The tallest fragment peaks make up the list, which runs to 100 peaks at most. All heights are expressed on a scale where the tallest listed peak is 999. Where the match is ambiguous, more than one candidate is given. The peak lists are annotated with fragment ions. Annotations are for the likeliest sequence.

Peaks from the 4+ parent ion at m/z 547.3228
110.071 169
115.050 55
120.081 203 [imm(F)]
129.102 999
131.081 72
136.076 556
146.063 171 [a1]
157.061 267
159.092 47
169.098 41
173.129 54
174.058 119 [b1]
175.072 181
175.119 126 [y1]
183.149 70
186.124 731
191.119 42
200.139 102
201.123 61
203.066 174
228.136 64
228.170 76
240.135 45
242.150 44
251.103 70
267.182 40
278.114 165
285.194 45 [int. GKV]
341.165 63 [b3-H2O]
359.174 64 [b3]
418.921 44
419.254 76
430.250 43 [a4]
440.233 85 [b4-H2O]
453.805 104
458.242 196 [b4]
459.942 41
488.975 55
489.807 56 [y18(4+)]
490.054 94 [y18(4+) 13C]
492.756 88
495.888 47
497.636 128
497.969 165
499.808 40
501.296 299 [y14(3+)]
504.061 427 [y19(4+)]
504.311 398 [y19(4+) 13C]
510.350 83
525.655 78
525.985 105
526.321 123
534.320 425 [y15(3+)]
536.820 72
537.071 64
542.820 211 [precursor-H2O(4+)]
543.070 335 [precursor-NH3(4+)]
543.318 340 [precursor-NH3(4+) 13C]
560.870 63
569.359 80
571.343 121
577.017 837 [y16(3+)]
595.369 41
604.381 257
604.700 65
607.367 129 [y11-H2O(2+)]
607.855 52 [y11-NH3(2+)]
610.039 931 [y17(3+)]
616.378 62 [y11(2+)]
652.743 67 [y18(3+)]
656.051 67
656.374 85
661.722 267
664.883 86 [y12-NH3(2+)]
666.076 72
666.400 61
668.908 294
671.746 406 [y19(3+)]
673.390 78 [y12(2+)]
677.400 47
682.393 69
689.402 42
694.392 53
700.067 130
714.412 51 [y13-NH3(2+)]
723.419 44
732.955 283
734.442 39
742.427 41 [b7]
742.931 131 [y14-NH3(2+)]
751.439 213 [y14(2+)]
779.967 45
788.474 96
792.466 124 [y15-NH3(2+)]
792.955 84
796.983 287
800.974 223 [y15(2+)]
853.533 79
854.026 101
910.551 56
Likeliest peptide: [+42.0106]-MGKVKVGVNGFGRIGRLVTR (0.99)
Formula: C96H168N32O24S; Precursor mass error: -0.4 ppm; Intensity explained: 46%; Order taken from the database: G10-T19

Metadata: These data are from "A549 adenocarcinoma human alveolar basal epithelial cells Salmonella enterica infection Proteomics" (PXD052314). The study covers Escherichia coli and Homo sapiens. Experimental condition: strain: A549; material: cells. The experiment did not involve protease digestion of the sample. Measured on Orbitrap Exploris 480 (HCD).